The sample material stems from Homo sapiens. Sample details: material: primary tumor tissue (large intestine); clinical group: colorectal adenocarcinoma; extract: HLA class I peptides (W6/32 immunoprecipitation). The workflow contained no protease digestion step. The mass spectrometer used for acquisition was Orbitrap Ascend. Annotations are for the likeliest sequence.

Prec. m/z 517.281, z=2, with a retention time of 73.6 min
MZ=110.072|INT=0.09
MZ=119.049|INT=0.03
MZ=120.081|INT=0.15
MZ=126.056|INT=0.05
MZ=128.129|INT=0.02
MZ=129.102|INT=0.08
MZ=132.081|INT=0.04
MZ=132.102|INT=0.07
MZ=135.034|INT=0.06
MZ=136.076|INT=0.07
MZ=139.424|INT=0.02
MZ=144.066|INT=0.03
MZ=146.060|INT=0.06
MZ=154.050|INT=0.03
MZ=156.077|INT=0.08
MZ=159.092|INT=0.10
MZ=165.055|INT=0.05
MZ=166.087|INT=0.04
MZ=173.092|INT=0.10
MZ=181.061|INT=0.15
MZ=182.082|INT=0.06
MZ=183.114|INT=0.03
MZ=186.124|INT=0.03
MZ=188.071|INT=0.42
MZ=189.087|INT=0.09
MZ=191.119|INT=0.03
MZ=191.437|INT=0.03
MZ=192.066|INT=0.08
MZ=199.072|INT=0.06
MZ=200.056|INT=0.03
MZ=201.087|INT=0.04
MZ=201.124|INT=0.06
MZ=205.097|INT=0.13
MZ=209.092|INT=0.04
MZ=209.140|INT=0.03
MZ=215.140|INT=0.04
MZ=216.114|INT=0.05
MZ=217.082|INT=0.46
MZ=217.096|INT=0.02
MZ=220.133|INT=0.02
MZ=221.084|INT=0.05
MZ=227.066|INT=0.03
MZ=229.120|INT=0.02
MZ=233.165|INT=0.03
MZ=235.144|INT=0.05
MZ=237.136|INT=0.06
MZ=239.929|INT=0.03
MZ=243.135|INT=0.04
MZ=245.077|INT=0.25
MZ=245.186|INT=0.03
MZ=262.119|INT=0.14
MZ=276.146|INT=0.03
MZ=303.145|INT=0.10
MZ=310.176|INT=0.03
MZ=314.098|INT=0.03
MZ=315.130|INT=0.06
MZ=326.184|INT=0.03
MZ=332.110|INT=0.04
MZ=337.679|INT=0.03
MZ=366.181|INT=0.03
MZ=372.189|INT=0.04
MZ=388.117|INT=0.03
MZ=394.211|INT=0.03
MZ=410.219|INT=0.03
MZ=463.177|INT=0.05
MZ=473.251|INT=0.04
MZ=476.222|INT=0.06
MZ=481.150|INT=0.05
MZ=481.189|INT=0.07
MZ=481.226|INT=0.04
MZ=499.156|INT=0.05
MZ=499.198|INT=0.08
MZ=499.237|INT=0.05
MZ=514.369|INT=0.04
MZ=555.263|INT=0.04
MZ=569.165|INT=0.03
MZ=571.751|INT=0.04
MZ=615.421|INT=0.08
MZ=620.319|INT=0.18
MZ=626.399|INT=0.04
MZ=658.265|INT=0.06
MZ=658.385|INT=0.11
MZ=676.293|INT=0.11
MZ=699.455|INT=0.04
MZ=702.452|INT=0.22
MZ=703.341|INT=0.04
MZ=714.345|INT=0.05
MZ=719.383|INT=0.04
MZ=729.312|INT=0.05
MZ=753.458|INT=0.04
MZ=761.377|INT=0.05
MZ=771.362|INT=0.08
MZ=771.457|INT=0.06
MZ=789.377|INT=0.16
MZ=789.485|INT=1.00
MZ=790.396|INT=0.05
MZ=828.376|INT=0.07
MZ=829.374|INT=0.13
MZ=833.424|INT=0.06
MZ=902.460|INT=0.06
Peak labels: 132.102: y1 +L; 245.186: y2 +L; 514.369: y4 +RL; 615.421: y5 +T; 702.452: y6 +S; 789.485: y7 +S; 245.077: b2 +DE; 332.110: b3 +S; 676.293: b6 +STR; 789.377: b7 +L; 902.460: b8 +L; 227.066: b2-H2O; 314.098: b3-H2O; 771.362: b7-H2O; 217.082: a2; 761.377: a7
Candidates: {"DESSTRLLL": "99%"}
Molecular formula: C43H76N12O17
Monoisotopic mass: 1032.5451 Da
Intensity explained: 35%
Bond coverage: 7 of 8
Protein match: Receptor-interacting serine/threonine-protein kinase 4 (RIPK4, P57078)
Taxon: Homo sapiens
Observed mass: 1032.547 Da
Likely co-fragmented peptide: AENVFFVAH, charge 2, m/z 517.26; its peaks: 156.077: y1; 201.087: b2; 315.130: b3; 326.184: y3; 473.251: y4; 620.319: y5